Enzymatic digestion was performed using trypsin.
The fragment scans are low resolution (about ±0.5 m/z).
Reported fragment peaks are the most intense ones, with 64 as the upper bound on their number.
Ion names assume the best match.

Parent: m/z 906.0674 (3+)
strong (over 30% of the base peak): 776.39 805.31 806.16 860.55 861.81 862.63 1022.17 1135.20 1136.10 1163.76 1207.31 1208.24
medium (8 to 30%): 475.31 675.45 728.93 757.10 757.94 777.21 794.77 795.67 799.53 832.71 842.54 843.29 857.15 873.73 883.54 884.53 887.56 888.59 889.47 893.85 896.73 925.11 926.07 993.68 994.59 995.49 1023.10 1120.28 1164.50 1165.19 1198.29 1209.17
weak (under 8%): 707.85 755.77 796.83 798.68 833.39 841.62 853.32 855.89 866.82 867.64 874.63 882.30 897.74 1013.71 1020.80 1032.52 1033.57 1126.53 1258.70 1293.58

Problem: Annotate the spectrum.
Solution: y4+ 475.31, y6+ +AE 675.45, y9+ +EVE 1032.52, y11+ +PE 1258.70, y12++ +R 707.85, y14++ +M[+15.9949]C[+57.0215] 861.81, y19+++ 757.94, y20++ +G 1164.50, b22++ 1207.31

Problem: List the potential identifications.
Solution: MGISGPEGHEM[+15.9949]C[+57.0215]RPEEVEAEATQR 99%

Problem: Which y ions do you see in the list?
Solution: y4, y6, y9, y11, y12, y14, y19 and y20.